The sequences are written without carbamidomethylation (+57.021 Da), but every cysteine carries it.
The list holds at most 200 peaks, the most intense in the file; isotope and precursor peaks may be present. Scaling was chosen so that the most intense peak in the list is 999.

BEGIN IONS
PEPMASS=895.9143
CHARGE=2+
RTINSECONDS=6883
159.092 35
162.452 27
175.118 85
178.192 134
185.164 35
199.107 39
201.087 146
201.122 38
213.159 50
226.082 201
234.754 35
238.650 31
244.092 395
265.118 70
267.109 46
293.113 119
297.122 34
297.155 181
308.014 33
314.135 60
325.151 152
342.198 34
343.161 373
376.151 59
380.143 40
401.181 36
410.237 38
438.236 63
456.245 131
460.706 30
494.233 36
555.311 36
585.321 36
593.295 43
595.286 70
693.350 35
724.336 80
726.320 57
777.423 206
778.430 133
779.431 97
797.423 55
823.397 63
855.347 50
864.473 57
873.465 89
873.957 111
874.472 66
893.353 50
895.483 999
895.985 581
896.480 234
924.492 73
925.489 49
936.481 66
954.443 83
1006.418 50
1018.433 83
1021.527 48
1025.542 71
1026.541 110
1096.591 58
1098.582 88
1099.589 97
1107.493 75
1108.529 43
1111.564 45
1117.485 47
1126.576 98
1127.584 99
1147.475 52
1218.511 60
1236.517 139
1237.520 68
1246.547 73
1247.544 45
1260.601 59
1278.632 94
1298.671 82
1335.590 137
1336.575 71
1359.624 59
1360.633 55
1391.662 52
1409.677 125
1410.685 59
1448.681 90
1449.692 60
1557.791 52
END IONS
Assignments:
893.353,y7
1006.418,y8 +L
1107.493,y9 +T
1236.517,y10 +E
1335.590,y11 +V
1448.681,y12 +L
244.092,b2 +EN
343.161,b3 +V
456.245,b4 +L
555.311,b5 +V
1278.632,b11
1409.677,b12 +M
201.087,y2-H2O
1218.511,y10-H2O
226.082,b2-H2O
325.151,b3-H2O
438.236,b4-H2O
1260.601,b11-H2O
1391.662,b12-H2O
494.233,internal LNHE
1237.520,y10 iso1
1410.685,b12 iso1
1449.692,y12 iso1
Peptide: ENVLVETLNHEMYEA [0.99]
Chemical formula: C77H119N19O28S
Error: -2.9 ppm
Backbone bonds with an ion: 9 of 14
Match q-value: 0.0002
Protein match: Amine oxidase [flavin-containing] B (MAOB, P27338)
Location: 243-257
Organism: Homo sapiens
Precursor neutral mass: 1789.814 Da
Cleavage: one end was not made by the enzyme
Order taken from the database: E1-N2, N9-E11, Y13-A15

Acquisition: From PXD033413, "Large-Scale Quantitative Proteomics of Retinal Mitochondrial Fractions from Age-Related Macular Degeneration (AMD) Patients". This one is from Homo sapiens. Recorded for this sample: material: retinal pigment epithelium, organelle-enriched fraction; clinical group: early AMD (Minnesota Grading System stage 2). The proteins underwent trypsin digestion. The instrument was Orbitrap Fusion Lumos.